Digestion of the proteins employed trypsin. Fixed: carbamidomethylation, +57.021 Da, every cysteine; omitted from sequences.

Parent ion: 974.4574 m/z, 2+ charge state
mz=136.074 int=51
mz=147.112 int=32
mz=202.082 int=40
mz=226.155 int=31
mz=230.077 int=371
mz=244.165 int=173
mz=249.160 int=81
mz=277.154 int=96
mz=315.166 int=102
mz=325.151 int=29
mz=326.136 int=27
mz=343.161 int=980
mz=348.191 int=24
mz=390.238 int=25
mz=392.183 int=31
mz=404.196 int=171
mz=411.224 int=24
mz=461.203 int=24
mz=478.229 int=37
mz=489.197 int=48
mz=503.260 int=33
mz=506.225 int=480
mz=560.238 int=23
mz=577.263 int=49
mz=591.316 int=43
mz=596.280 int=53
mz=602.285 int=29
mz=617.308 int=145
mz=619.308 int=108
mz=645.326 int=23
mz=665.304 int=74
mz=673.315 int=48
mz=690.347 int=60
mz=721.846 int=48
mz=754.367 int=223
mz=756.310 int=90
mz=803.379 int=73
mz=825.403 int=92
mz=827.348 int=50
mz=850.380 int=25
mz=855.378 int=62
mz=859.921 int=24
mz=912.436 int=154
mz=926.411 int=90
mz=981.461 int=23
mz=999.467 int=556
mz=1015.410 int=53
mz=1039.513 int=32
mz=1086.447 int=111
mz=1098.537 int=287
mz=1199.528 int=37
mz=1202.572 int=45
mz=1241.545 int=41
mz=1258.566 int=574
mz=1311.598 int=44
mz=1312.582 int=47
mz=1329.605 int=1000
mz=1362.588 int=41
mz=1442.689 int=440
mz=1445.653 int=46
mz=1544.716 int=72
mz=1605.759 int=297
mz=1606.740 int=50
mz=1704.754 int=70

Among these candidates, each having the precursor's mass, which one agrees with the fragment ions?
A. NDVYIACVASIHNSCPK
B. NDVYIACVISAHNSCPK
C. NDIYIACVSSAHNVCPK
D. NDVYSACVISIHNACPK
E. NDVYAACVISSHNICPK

Option: C; peptide: NDIYIACVSSAHNVCPK. A count of matched b and y ions gives 7 for A, 7 for B, 27 for C, 7 for D and 7 for E.

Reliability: 0.99
Identified fragments:
- imm(Y), 136.074
- y1, 147.112
- a2, 202.082
- y2-H2O, 226.155
- b2, 230.077
- y2, 244.165
- int. IY-CO, 249.160
- int. IY, 277.154
- a3, 315.166
- b3-H2O, 325.151
- b3-NH3, 326.136
- b3, 343.161
- int. YIA, 348.191
- int. IYI, 390.238
- int. DIY, 392.183
- y3, 404.196
- a4, 478.229
- b4-NH3, 489.197
- y4, 503.260
- b4, 506.225
- a5, 591.316
- b5-NH3, 602.285
- y5, 617.308
- b5, 619.308
- y12^2, 665.304
- b6-NH3, 673.315
- b6, 690.347
- y13^2, 721.846
- y6, 754.367
- y14^2, 803.379
- y7, 825.403
- b7, 850.380
- y15^2, 859.921
- y8, 912.436
- y9-H2O, 981.461
- y9, 999.467
- y10, 1098.537
- y11-NH3, 1241.545
- y11, 1258.566
- y12-H2O, 1311.598
- y12-NH3, 1312.582
- y12, 1329.605
- y13, 1442.689
- b13, 1445.653
- b14, 1544.716
- y14, 1605.759
- b15, 1704.754